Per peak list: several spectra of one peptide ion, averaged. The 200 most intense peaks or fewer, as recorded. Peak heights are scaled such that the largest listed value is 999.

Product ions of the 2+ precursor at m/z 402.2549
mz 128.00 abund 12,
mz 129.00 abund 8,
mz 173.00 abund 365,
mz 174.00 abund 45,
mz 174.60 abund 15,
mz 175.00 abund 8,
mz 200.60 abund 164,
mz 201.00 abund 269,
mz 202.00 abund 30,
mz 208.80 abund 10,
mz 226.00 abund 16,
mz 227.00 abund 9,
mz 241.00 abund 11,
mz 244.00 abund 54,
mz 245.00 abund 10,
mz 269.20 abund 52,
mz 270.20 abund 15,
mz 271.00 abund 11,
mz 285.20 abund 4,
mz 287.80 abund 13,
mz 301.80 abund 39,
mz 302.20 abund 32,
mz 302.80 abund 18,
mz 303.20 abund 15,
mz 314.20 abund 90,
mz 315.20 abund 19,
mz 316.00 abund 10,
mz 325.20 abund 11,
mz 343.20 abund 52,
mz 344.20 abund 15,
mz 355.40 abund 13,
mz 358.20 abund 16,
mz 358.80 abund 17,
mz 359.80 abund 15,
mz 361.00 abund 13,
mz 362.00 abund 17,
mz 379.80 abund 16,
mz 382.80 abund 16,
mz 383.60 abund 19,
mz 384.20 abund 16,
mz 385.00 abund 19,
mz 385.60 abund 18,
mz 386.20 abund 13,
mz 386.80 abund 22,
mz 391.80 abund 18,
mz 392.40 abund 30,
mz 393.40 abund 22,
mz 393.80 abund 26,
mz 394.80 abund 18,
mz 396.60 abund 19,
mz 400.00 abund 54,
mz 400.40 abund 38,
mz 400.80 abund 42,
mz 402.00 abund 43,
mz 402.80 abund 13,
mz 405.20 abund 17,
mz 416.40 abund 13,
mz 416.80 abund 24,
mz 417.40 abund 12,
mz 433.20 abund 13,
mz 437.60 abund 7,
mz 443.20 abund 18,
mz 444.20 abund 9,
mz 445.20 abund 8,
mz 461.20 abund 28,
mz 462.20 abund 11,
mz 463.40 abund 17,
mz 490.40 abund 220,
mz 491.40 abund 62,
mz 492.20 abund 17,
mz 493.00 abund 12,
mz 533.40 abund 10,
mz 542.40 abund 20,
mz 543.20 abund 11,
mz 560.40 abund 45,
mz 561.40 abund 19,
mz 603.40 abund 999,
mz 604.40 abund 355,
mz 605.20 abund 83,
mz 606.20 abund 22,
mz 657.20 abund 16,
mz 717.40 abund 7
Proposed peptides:
1. SLLFVPK (prob. 99%)
Modifications: none
Molecular formula: C40H66N8O9
Matched intensity: 64%
Annotated peaks: 173.00 (a2), 201.00 (b2), 244.00 (y2), 302.20 (y5²⁺), 314.20 (b3), 343.20 (y3), 461.20 (b4), 462.20 (b4 13C), 490.40 (y4), 491.40 (y4 13C), 560.40 (b5), 561.40 (b5 13C), 603.40 (y5), 604.40 (y5 13C)

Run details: The origin of the sample is Danio rerio. Fragmentation used: CID. The fragment scans are low resolution (about ±0.5 m/z).